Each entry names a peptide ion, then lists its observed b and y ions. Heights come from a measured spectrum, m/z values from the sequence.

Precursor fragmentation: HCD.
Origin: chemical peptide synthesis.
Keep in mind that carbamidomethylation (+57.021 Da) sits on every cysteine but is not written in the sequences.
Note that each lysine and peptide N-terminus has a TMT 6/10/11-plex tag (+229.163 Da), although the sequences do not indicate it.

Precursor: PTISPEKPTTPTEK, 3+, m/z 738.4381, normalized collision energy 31
376.276: 0.290 = y1
428.271: 0.210 = b2
505.318: 0.060 = y2
541.355: 0.270 = b3
606.366: 1.000 = y3
628.387: 0.320 = b4
680.416: 0.410 = y8^2
703.419: 0.770 = y4
705.424: 0.230 = b9^2
755.948: 0.660 = b10^2
793.464: 0.540 = y10^2
804.466: 0.210 = y5
836.980: 0.560 = y11^2
854.482: 0.270 = b6
893.522: 0.170 = y12^2
905.514: 0.140 = y6
919.519: 0.140 = b13^2
944.046: 0.130 = y13^2
1002.567: 0.700 = y7

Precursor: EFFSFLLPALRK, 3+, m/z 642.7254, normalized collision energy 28
359.213: 1.000 = b1
376.276: 0.466 = y1
407.279: 0.896 = y5^2
463.821: 0.224 = y6^2
506.281: 0.293 = b2
520.363: 0.224 = y7^2
710.948: 0.362 = y10^2
740.382: 0.155 = b4
784.482: 0.931 = y11^2
813.551: 0.414 = y5
887.450: 0.466 = b5
1000.534: 0.396 = b6
1113.618: 0.276 = b7

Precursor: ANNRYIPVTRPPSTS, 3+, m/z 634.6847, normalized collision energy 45
106.050: 0.050 = y1
207.098: 0.090 = y2
301.207: 0.430 = b1
343.201: 0.740 = b4^2
391.182: 0.230 = y4
415.250: 0.350 = b2
424.732: 0.250 = b5^2
481.274: 0.500 = b6^2
488.235: 1.000 = y5
529.293: 0.270 = b3
529.801: 0.180 = b7^2
579.335: 0.390 = b8^2
629.859: 0.180 = b9^2
644.336: 0.060 = y6
685.394: 0.280 = b4
745.384: 0.160 = y7
801.423: 0.020 = y14^2
844.452: 0.120 = y8
848.458: 0.050 = b5
941.505: 0.680 = y9
961.542: 0.040 = b6
1054.589: 0.090 = y10
1217.652: 0.090 = y11

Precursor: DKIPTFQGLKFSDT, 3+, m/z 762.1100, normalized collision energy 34
120.066: 0.020 = y1
235.092: 0.030 = y2
322.124: 0.010 = y3
345.197: 0.310 = b1
351.731: 0.540 = b2^2
408.273: 1.000 = b3^2
456.800: 0.120 = b4^2
469.193: 0.020 = y4
507.323: 0.580 = b5^2
562.811: 0.020 = y8^2
580.858: 0.370 = b6^2
644.887: 0.490 = b7^2
673.398: 0.350 = b8^2
702.455: 0.180 = b2
729.940: 0.170 = b9^2
735.396: 0.060 = y11^2
815.539: 0.240 = b3
826.451: 0.190 = y5
908.569: 0.030 = b10^2
939.535: 0.070 = y6
970.567: 0.080 = y13^2
996.556: 0.300 = y7
1013.640: 0.050 = b5
1124.615: 0.100 = y8
1160.708: 0.030 = b6
1271.683: 0.070 = y9
1288.767: 0.020 = b7
1345.788: 0.010 = b8
1372.731: 0.030 = y10
1458.872: 0.010 = b9
1469.784: 0.160 = y11
1582.868: 0.020 = y12

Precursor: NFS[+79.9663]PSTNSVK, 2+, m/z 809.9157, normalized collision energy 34
344.213: 0.790 = b1
376.276: 1.000 = y1
475.344: 0.280 = y2
491.282: 0.380 = b2
562.376: 0.270 = y3
638.313: 0.060 = y9^2
676.419: 0.200 = y4
777.467: 0.220 = y5
864.499: 0.090 = y6
961.552: 0.970 = y7

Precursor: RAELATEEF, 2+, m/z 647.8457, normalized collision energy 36
166.086: 0.300 = y1
295.129: 0.050 = y2
350.221: 0.040 = b4^2
385.740: 0.170 = b5^2
436.264: 0.160 = b6^2
500.785: 1.000 = b7^2
565.306: 0.790 = b8^2
586.351: 0.100 = b3
699.435: 0.100 = b4
770.472: 0.150 = b5
871.520: 0.090 = b6
1000.562: 0.150 = b7
1129.605: 0.060 = b8